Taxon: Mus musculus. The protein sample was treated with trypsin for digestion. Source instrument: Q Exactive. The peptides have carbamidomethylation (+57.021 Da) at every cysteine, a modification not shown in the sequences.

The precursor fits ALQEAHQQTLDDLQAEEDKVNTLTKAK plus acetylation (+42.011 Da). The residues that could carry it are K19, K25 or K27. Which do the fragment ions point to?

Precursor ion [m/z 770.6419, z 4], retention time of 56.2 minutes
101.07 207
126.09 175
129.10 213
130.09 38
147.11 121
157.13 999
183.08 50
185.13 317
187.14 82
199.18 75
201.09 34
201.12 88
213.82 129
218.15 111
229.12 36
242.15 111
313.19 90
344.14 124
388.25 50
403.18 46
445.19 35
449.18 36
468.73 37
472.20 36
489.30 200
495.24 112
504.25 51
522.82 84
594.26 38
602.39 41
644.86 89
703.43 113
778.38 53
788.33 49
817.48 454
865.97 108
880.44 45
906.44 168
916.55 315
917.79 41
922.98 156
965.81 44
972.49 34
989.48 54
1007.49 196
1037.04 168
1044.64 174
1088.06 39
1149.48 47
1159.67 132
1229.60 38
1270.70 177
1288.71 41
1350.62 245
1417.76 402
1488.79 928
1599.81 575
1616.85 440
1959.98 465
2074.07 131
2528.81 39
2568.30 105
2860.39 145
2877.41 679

For y(1) at 147.11 and y(2) at 218.15, K25 gives a match and placement on K27 gives none. Compatible with y(4) at 489.30, y(7) at 817.48 and y(8) at 916.55: K25. Not compatible: K19. Localized to K25: ALQEAHQQTLDDLQAEEDKVNTLTK(+42.01)AK.

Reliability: high, 99%
Fragment matches: imm Q at 101.07 | imm K(ac)-NH3 at 126.09 | y(1)-H2O at 129.10 | y(1)-NH3 at 130.09 | y(1) at 147.11 | a(2) at 157.13 | b(2) at 185.13 | internal EA at 201.09 | y(2)-NH3 at 201.12 | y(2) at 218.15 | internal LD at 229.12 | internal LQ at 242.15 | b(3) at 313.19 | internal LDD at 344.14 | y(3) at 388.25 | internal TLDD at 445.19 | internal DDLQ at 472.20 | y(4) at 489.30 | b(9)-H2O++ at 495.24 | b(9)++ at 504.25 | y(9)++ at 522.82 | y(5) at 602.39 | y(11)++ at 644.86 | y(6) at 703.43 | b(7) at 778.38 | y(7) at 817.48 | b(8) at 906.44 | y(8) at 916.55 | y(16)++ at 922.98 | y(25)+++ at 965.81 | b(9)-H2O at 989.48 | b(9) at 1007.49 | y(18)++ at 1037.04 | y(9) at 1044.64 | y(10) at 1159.67 | y(11)-H2O at 1270.70 | y(11) at 1288.71 | b(12) at 1350.62 | y(12) at 1417.76 | y(13) at 1488.79 | y(14)-NH3 at 1599.81 | y(14) at 1616.85 | y(17) at 1959.98 | y(25)-H2O at 2877.41